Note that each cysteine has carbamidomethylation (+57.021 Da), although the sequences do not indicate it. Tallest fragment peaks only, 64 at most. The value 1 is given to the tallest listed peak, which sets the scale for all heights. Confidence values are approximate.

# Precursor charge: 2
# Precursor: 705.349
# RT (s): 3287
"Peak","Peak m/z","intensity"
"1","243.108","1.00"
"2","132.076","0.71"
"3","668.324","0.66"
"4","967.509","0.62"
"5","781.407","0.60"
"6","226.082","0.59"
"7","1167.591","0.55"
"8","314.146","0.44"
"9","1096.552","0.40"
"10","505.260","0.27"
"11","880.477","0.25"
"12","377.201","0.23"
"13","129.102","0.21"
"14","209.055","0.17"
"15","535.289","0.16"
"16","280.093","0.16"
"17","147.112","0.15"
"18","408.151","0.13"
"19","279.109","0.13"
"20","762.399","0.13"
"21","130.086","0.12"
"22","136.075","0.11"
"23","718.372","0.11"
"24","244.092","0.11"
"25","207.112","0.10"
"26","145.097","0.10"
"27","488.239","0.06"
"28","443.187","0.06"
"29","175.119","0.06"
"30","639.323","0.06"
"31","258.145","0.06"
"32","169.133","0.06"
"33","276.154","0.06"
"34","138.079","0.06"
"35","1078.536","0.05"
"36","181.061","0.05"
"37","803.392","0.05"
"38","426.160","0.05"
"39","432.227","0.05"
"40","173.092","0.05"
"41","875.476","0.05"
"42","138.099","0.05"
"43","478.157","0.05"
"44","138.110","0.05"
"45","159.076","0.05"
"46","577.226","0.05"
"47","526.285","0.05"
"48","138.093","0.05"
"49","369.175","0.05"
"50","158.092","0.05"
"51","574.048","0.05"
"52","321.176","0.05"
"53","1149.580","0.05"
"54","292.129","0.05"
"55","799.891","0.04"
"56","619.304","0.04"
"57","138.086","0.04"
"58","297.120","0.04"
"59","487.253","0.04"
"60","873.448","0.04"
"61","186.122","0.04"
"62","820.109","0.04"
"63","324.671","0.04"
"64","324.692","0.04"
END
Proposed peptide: NQAESVIYQTEK
Confidence: secure, 99%
Matched intensity: 68%
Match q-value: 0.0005
Precursor neutral mass: 1408.683 Da
Order not fixed by the main ion series: N1-Q2
Explained peaks: {"243.11": "b2+", "668.32": "y5+", "967.51": "y8+", "781.41": "y6+", "226.08": "b2-NH3+", "1167.59": "y10+", "314.15": "b3+", "1096.55": "y9+", "505.26": "y4+", "880.48": "y7+", "377.20": "y3+", "129.10": "y1-H2O+", "147.11": "y1+", "130.09": "y1-NH3+", "136.08": "imm(Y)", "488.24": "y4-NH3+", "443.19": "b4+", "639.32": "y11-H2O++", "258.15": "y2-H2O+", "276.15": "y2+", "1078.54": "y9-H2O+", "426.16": "b4-NH3+", "432.23": "y7-NH3++", "1149.58": "y10-H2O+", "292.13": "internal YQ", "297.12": "b3-NH3+", "487.25": "y4-H2O+"}

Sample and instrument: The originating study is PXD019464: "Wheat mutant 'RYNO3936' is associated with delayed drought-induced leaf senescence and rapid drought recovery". Source species: Triticum aestivum. Wheat mutant RYNO3936 and its wild-type parent Tugela DN were subjected to water deficit stress and re-watering. Leaf proteomes were compared over time (day 0, 7, 14, 21) by iTRAQ LC-MS. Experimental condition: material: leaf. Protein digestion was performed with trypsin. Mass spectrometer used: Orbitrap Fusion.